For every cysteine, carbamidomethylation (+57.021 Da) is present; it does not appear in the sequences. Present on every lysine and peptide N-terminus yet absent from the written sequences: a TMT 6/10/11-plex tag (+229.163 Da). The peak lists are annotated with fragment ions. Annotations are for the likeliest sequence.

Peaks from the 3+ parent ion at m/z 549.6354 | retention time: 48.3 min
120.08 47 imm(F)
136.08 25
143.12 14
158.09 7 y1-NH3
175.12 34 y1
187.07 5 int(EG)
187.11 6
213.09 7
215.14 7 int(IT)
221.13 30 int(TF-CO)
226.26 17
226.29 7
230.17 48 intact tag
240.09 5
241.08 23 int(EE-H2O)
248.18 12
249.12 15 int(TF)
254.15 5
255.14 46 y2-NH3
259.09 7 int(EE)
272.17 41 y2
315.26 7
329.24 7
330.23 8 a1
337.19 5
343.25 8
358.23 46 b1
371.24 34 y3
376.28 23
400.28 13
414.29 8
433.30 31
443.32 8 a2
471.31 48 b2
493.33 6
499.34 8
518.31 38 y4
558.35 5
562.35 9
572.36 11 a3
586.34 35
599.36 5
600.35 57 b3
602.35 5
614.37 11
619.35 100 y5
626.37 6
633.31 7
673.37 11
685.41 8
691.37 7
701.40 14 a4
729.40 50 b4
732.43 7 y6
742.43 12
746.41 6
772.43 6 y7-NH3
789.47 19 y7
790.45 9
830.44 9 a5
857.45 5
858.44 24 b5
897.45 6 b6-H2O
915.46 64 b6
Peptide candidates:
#1 QLEEEGITFVPR | 0.99
Chemical formula: C71[13C]4H120N17[15N]O23
Monoisotopic mass: 1645.8878 Da
Error: -2.1 ppm
Intensity explained: 71%
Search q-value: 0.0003
Protein match: SEC14-like protein 1 (SEC14L1, Q92503)
Observed mass: 1645.884 Da
Residues whose order the peaks leave open: none

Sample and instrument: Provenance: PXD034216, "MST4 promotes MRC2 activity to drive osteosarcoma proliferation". Sample origin: Homo sapiens. The sample: strain: SaOS-2; material: osteosarcoma cells; tmt mix: MST4 overexpression and empty vector control, three replicates each. The peptides come from proteins digested with trypsin. The peptide ions were fragmented by HCD; the mass spectrometer was Orbitrap Fusion.